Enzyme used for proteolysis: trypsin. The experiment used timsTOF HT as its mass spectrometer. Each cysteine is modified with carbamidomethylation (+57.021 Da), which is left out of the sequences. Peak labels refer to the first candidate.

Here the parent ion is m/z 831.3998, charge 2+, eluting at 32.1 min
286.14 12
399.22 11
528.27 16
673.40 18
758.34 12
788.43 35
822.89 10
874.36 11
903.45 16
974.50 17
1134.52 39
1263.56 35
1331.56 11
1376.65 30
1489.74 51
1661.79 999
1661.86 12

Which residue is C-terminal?
It is lysine (K).

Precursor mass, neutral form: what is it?
M = (m/z − 1.00728) × 2 = 1660.785 Da.

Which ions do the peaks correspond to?
y6+ (673.40) | y7+ +D (788.43) | y8+ +D (903.45) | y9+ +A (974.50) | y10+ +C (1134.52) | y11+ +E (1263.56) | y12+ +L (1376.65) | y13+ +L (1489.74) | b3+ +GDL (286.14) | b4+ +L (399.22) | b5+ +E (528.27) | b8+ +CAD (874.36) | b12+ (1331.56) | b14++ +LA (758.34) | precursor+ (1661.79)

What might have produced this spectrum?
- GDLLECADDRADLAK (prob. 99%)

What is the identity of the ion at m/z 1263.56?
The ion at m/z 1263.56 is y11+, corresponding to the last 11 residues (ECADDRADLAK), charge 1+.